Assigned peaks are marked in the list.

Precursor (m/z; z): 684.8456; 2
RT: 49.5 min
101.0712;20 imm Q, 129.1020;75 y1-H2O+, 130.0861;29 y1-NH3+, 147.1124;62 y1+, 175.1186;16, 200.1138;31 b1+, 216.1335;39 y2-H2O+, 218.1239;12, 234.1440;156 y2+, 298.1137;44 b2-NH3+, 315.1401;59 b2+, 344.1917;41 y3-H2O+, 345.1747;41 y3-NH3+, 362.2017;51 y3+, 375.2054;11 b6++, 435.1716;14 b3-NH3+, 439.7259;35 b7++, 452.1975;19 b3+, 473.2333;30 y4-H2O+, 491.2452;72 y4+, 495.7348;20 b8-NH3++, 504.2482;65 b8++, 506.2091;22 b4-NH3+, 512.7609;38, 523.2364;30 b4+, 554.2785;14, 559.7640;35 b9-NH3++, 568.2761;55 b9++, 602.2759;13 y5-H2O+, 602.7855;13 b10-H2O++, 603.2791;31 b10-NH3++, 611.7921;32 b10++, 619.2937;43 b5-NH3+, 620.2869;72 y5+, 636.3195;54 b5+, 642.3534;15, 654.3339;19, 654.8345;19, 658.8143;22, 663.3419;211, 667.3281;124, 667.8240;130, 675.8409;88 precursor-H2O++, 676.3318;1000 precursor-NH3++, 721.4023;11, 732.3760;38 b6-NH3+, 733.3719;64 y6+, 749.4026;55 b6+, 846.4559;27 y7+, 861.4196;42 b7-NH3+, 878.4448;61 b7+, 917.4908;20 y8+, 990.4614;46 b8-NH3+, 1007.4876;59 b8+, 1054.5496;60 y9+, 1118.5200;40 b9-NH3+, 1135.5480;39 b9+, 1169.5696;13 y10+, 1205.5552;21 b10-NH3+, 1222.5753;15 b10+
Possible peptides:
1. (+43.01)-RDHALLEEQSK (confident, 99%)
Modified residues: carbamylation on the N-terminus
Calculated mass: 1367.6793 Da
Precursor mass error: -2.0 ppm
Explained intensity: 83%
Order not fixed by the main ion series: none

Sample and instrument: The material is from Homo sapiens. Conditions of this sample: material: cell line; strain: 59M. The proteins underwent trypsin digestion. These are HCD spectra.